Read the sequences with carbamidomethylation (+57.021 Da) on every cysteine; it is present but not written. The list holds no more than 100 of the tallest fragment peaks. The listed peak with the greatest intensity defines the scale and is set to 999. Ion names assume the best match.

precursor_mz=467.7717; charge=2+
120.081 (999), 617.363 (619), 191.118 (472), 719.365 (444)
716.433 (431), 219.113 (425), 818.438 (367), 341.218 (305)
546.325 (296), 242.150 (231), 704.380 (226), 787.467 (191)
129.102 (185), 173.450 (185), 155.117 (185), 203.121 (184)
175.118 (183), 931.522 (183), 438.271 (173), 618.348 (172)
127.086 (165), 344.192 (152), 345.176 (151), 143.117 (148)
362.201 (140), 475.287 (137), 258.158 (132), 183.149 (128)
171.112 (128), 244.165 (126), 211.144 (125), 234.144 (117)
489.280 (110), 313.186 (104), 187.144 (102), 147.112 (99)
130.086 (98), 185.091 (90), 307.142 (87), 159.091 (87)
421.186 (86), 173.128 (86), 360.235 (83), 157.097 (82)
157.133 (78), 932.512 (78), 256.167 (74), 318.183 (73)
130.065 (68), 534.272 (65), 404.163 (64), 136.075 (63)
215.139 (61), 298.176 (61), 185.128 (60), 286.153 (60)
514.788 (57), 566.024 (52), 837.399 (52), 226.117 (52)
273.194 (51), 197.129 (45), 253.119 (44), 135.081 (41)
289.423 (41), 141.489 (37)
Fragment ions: 147.112 y1, 234.144 y2, 362.201 y3, 475.287 y4, 546.325 y5, 617.363 y6, 716.433 y7, 787.467 y8, 219.113 b2, 318.183 b3, 129.102 y1-H2O, 130.086 y1-NH3, 344.192 y3-H2O, 345.176 y3-NH3, 191.118 a2, 143.117 internal AV-CO, 157.133 internal AL-CO, 171.112 internal AV, 185.128 internal AL, 242.150 internal LQ, 256.167 internal AAL, 313.186 internal ALQ, 120.081 Imm-F
Sequences that fit: {"FAVAALQSK": 0.99}
Formula: C43H71N11O12; Theoretical neutral mass: 933.5284 Da; Bond coverage: 8 of 8; Organism: Homo sapiens; Observed mass: 933.529 Da; Order taken from the database: none
Probable co-eluting peptide: VWSPLVTEEGKR/3 at m/z 467.59, with 175.118 y1, 286.153 b2, 360.235 y3, 489.280 y4, 719.365 y6, 818.438 y7, 931.522 y8

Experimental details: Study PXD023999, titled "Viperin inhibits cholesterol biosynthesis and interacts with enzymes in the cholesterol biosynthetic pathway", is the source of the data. The biological source of the sample is Homo sapiens. The sample: strain: HEK293T; material: cells; genotype: 3x-FLAG empty vector; treatment: anti-FLAG pull-down; extract: anti-FLAG immunoprecipitation. Proteolysis was carried out with trypsin. The instrument was Orbitrap Fusion, and the fragmentation method was HCD.